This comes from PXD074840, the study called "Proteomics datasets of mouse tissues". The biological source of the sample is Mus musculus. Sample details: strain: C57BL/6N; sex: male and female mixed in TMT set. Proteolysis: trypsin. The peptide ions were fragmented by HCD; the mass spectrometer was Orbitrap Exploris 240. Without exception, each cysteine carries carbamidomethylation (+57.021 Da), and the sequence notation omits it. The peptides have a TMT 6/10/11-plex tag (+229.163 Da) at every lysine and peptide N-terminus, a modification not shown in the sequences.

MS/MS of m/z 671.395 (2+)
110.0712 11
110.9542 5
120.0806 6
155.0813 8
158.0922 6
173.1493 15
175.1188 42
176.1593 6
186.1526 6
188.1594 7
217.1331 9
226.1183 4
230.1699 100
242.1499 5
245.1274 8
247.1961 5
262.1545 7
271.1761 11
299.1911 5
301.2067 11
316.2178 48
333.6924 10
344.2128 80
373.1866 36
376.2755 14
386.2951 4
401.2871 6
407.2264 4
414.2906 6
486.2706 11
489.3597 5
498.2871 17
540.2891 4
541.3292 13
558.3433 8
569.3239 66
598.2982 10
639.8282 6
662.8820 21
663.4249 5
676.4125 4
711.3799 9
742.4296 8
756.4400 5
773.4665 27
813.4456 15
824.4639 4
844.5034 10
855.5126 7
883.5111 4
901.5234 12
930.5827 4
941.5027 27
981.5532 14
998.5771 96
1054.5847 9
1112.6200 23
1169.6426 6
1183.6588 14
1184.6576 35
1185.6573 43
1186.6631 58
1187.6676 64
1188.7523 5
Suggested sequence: NPGAPFQIIR
Reliability: high, 99%
Chemical formula: C59[13C]4H101N16[15N]O15; Calculated mass: 1340.7768 Da; Intensity explained: 63%; Bond coverage: 9 of 9; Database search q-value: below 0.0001; Protein match: N-acetyltaurine hydrolase (Pter, Q60866); Measured neutral mass: 1340.775 Da
Matched peaks: 175.12 (y1+), 401.29 (y3+), 676.41 (y5+), 773.47 (y6+), 844.50 (y7+), 901.52 (y8+), 998.58 (y9+), 344.21 (b1+), 498.29 (b3+), 569.32 (b4+), 813.45 (b6+), 941.50 (b7+), 1054.58 (b8+), 158.09 (y1-NH3+), 271.18 (y2-NH3+), 756.44 (y6-NH3+), 981.55 (y9-NH3+), 316.22 (a1+), 541.33 (a4+), 662.88 (p-NH3++), 155.08 (int PG), 217.13 (int PF-CO), 226.12 (int PGA), 242.15 (int QI), 245.13 (int PF), 373.19 (int PFQ), 486.27 (int PFQI), 598.30 (int PGAPFQ), 120.08 (F immonium), 230.17 (tag ion)